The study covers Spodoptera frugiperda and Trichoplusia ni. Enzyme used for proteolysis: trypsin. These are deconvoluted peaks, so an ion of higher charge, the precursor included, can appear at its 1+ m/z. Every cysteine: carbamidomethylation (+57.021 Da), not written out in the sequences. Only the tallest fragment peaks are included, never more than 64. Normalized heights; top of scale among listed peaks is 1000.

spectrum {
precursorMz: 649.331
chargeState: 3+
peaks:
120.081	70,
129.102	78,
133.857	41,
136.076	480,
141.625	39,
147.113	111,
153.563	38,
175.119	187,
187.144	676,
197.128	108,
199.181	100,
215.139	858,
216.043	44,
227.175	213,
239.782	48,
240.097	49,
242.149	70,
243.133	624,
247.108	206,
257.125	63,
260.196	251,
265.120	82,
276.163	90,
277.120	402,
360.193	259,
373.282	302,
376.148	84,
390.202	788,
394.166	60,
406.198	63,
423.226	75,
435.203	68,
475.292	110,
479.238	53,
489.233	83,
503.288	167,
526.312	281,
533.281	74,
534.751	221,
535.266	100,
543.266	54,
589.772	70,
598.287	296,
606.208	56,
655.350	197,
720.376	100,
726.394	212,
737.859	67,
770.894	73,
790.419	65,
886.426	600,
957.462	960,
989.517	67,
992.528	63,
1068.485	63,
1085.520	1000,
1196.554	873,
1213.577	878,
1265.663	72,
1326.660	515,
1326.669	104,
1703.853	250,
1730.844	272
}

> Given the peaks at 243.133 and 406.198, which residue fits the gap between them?
Measured gap 163.065 versus residue mass 163.063: a match to tyrosine (Y).

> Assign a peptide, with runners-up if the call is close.
LEYTLLQQACAEHLTR
Probability: 99%

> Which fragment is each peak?
175.119,y1+
276.163,y2+
526.312,y4+
655.350,y5+
726.394,y6+
886.426,y7+
957.462,y8+
479.238,y8++
1085.520,y9+
543.266,y9++
1213.577,y10+
1326.660,y11+
720.376,y12++
770.894,y13++
1703.853,y14+
243.133,b2+
406.198,b3+
989.517,b8+
435.203,y7-NH3++
1068.485,y9-NH3+
534.751,y9-NH3++
1196.554,y10-NH3+
598.287,y10-H2O++
489.233,b4-H2O+
215.139,a2+
199.181,int LL-CO
227.175,int LL
242.149,int LQ
247.108,int YT-H2O
257.125,int QQ
265.120,int YT
136.076,imm Y